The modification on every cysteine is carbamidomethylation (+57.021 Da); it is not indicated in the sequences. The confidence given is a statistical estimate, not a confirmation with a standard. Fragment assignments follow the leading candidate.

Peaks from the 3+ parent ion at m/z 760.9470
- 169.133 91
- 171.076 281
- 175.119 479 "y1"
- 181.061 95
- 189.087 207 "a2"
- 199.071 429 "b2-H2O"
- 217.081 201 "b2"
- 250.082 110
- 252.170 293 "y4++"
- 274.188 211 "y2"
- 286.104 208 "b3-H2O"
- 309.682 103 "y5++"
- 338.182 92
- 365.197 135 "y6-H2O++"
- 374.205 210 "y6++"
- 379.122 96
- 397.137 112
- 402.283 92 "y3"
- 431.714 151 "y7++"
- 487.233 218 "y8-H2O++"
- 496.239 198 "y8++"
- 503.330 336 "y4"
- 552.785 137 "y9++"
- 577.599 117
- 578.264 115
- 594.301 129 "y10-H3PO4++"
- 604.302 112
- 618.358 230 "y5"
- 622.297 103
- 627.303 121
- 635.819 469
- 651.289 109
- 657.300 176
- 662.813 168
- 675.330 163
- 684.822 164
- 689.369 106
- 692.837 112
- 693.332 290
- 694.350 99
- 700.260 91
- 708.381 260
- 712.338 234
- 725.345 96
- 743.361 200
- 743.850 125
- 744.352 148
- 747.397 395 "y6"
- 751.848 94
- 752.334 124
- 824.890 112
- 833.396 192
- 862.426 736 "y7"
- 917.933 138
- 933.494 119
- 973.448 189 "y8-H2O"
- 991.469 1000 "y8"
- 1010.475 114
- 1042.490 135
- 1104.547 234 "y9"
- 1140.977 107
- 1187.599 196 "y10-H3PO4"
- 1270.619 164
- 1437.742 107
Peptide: ESSES[Phospho]T[Phospho]NTT[Phospho]IEDEDTKVR [unlikely]; alternatively ESS[Phospho]ES[Phospho]TNTT[Phospho]IEDEDTKVR [unlikely]; alternatively ESS[Phospho]EST[Phospho]NTT[Phospho]IEDEDTKVR [unlikely]; alternatively ES[Phospho]SES[Phospho]TNTT[Phospho]IEDEDTKVR [unlikely]
Same sequence; the site is what is uncertain.

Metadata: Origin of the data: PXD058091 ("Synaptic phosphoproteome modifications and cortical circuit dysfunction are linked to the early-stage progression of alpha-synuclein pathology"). Sample organism: Mus musculus. Cortex homogenized in ammonium bicarbonate with inhibitors, acetone precipitated, reduced/alkylated (iodoethanol), barocycler trypsin digestion, C18 desalting, PolyMAC phosphopeptide enrichment; nanoLC C18 160-min gradient, Orbitrap Fusion Lumos DDA HCD. Conditions of this sample: strain: C57; material: sensorimotor cortex homogenate; treatment: monomeric alpha-synuclein (control); time: 3 months post-injection; extract: phosphopeptide enrichment (PolyMAC). The proteins were cleaved with trypsin. Tandem mass spectra were obtained on Orbitrap Fusion Lumos by means of HCD fragmentation.